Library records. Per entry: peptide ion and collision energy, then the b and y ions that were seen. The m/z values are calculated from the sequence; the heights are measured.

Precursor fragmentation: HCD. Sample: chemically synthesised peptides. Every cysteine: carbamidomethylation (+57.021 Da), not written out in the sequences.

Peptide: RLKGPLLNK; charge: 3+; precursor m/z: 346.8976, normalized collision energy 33
147.113 <690> (y1)
228.158 <280> (b4^2)
261.156 <1000> (y2)
270.192 <540> (b2)
276.684 <300> (b5^2)
292.692 <280> (y5^2)
333.227 <380> (b6^2)
374.240 <660> (y3)
389.769 <60> (b7^2)
398.287 <710> (b3)
446.790 <40> (b8^2)
455.309 <680> (b4)
487.324 <540> (y4)
584.377 <110> (y5)
641.398 <100> (y6)
665.446 <230> (b6)
778.530 <50> (b7)

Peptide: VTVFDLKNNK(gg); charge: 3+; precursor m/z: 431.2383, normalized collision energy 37
201.123 <1000> (b2)
261.156 <410> (y1)
375.199 <270> (y2)
489.242 <150> (y3)
617.337 <240> (y4)
730.421 <200> (y5)
845.448 <160> (y6)
992.516 <100> (y7)

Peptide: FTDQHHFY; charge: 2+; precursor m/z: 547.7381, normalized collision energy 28
182.081 <110> (y1)
249.123 <470> (b2)
329.150 <430> (y2)
383.667 <280> (b6^2)
423.680 <310> (y6^2)
457.201 <330> (b7^2)
466.208 <730> (y3)
474.204 <990> (y7^2)
603.267 <210> (y4)
629.268 <140> (b5)
731.326 <160> (y5)
766.327 <650> (b6)
846.353 <1000> (y6)
947.401 <590> (y7)

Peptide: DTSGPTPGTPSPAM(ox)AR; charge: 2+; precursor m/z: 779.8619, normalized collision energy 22
175.119 <20> (y1)
217.082 <10> (b2)
246.156 <30> (y2)
361.135 <30> (b4)
393.191 <20> (y3)
458.188 <20> (b5)
500.748 <140> (y10^2)
559.236 <420> (b6)
561.281 <110> (y5)
599.798 <250> (y12^2)
628.309 <350> (y13^2)
648.313 <20> (y6)
656.289 <10> (b7)
671.825 <360> (y14^2)
713.310 <50> (b8)
722.348 <20> (y15^2)
745.366 <690> (y7)
814.358 <370> (b9)
846.414 <70> (y8)
903.435 <50> (y9)
998.443 <40> (b11)
1000.488 <1000> (y10)
1101.536 <30> (y11)
1198.589 <70> (y12)
1313.568 <10> (b14)

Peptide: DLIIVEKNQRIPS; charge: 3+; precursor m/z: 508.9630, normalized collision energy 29
106.050 <20> (y1)
203.103 <180> (y2)
229.118 <350> (b2)
342.202 <130> (b3)
421.746 <70> (y7^2)
455.286 <20> (b4)
472.288 <20> (y4)
486.267 <120> (y8^2)
527.301 <30> (b9^2)
535.801 <530> (y9^2)
592.343 <1000> (y10^2)
600.346 <30> (y5)
605.351 <10> (b10^2)
648.885 <680> (y11^2)
714.389 <100> (y6)
842.484 <50> (y7)
971.527 <70> (y8)
1070.595 <30> (y9)